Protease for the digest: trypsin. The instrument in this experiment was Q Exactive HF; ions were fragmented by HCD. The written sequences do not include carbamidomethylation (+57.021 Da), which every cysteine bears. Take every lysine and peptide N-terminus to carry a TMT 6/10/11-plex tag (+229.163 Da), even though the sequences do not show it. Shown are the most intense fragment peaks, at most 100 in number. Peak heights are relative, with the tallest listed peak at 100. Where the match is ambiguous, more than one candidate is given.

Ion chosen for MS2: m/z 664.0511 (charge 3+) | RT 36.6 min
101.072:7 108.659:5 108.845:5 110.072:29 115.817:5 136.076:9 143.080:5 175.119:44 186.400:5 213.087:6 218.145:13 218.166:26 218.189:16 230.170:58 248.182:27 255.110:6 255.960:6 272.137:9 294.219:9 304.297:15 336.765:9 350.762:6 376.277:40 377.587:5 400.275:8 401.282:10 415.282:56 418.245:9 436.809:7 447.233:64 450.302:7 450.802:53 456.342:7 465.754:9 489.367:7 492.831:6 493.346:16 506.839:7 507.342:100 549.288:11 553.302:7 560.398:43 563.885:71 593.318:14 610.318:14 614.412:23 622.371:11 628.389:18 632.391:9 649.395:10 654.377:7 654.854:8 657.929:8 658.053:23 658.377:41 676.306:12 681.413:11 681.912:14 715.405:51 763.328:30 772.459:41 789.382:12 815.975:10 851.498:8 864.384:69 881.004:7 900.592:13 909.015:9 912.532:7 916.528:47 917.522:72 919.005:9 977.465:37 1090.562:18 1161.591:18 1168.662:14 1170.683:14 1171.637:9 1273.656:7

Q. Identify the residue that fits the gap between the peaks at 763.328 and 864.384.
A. The difference is 101.056, which corresponds to threonine (T), residue mass 101.048.

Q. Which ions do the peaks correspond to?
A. [(175.119, "y_1"), (447.233, "y_4"), (676.306, "y_6"), (763.328, "y_7"), (864.384, "y_8"), (977.465, "y_9"), (1090.562, "y_10"), (1161.591, "y_11"), (294.219, "b_1^2"), (350.762, "b_2^2"), (415.282, "b_3^2"), (900.592, "b_4"), (450.802, "b_4^2"), (507.342, "b_5^2"), (563.885, "b_6^2"), (614.412, "b_7^2"), (657.929, "b_8^2"), (772.459, "b_10^2"), (815.975, "b_11^2"), (851.498, "b_12^2"), (272.137, "y_2-17"), (658.053, "precursor-18^3"), (658.377, "precursor-17^3"), (230.170, "tag ion")]

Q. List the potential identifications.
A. KLEALITSNDSANR
ID confidence: 99%

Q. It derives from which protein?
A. Dystonin (Dst, A0A8I5ZQD4), residues 5313 to 5326 (shared; other genes: 1).

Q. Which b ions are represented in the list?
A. b1, b2, b3, b4, b5, b6, b7, b8, b10, b11 and b12.

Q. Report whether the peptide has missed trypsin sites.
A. 1; cleavage was missed after K1.